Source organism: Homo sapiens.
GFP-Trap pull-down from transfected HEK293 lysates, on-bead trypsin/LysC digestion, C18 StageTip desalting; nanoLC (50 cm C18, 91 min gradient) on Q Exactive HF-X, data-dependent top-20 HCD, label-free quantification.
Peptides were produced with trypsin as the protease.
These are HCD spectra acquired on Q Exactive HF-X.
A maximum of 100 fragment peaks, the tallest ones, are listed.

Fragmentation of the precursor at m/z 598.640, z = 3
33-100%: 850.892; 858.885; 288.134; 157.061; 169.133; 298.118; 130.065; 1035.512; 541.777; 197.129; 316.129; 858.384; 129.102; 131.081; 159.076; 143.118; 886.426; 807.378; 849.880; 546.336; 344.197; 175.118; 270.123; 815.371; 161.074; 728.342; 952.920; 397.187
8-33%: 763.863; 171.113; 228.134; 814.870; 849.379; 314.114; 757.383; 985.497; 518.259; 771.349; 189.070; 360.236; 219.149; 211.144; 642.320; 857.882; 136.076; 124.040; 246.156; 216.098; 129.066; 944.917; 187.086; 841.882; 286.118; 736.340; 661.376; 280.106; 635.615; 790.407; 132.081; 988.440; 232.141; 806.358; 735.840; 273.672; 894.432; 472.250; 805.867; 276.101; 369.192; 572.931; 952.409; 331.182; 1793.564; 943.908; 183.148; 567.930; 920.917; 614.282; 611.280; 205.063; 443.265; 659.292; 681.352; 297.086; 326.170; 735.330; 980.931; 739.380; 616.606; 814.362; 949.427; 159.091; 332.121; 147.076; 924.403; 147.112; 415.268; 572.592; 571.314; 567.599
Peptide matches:
#1 SAGTPVFVPEQGGYKEK: probable
Molecular formula: C81H124N20O26; Monoisotopic mass: 1792.8996 Da; Backbone bonds with an ion: 7 of 16; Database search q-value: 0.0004; Protein: TNF receptor-associated factor 3 (TRAF3, Q13114)
Ion assignments: 147.112 y1 | 681.352 y6 | 1035.512 y9 | 518.259 y9++ | 739.380 y13++ | 159.076 b2 | 216.098 b3 | 985.497 b10 | 129.102 y1-H2O | 642.320 b7-H2O | 131.081 a2 | 136.076 immonium Y